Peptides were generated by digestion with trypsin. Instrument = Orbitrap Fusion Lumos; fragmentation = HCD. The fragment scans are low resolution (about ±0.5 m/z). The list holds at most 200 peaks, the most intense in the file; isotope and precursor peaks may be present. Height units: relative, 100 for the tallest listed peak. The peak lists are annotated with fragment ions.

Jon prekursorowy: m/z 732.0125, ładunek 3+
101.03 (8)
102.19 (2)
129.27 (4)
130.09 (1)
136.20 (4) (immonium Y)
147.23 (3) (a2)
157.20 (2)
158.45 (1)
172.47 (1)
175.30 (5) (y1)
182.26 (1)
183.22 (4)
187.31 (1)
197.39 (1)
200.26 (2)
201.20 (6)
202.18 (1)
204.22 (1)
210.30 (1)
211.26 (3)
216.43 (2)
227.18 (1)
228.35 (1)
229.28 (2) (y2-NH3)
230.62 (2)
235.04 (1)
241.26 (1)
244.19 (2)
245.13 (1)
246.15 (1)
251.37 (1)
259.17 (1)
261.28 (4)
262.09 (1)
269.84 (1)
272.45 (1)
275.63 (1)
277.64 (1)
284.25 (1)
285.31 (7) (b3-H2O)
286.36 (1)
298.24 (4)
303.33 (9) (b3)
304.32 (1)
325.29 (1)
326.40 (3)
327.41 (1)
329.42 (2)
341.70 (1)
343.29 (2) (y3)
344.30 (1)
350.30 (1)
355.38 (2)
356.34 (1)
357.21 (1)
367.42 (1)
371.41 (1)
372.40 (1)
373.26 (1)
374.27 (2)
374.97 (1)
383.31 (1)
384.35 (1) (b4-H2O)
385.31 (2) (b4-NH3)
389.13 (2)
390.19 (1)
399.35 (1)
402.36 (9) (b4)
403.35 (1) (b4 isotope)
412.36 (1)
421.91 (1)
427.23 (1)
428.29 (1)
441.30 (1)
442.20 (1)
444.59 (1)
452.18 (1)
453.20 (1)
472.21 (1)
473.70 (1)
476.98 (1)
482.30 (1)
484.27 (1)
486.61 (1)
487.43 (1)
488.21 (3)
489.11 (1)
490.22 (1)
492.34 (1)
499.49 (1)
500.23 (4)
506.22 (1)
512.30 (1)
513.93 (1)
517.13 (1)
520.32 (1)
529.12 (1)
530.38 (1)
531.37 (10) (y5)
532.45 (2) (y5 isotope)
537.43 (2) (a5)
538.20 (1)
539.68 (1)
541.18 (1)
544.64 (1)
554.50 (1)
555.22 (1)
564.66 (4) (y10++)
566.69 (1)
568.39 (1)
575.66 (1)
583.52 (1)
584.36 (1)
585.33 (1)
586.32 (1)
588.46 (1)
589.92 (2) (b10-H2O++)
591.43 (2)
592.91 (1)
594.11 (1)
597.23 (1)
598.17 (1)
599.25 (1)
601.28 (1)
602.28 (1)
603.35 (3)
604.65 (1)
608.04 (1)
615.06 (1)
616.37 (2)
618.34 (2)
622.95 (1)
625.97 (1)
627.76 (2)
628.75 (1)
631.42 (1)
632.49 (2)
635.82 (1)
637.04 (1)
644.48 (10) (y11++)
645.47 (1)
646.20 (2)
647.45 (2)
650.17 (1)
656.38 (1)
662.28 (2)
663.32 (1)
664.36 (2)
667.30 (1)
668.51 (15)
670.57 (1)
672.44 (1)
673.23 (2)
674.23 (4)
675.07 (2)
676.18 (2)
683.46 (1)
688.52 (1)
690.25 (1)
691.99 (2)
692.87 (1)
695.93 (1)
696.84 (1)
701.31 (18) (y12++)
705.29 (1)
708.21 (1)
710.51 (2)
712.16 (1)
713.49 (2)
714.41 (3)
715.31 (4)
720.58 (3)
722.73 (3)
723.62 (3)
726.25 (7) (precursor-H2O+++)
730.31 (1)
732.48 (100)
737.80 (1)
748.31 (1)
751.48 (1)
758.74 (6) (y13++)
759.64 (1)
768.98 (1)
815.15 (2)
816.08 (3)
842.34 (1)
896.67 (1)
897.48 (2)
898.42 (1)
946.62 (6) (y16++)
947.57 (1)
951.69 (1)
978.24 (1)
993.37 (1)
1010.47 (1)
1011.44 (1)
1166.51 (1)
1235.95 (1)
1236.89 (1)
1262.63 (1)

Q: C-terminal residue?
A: Arginine, symbol R.

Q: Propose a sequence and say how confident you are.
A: SSQVYNDIC[Carbamidomethyl]ERPVDSTPAR, high, 99%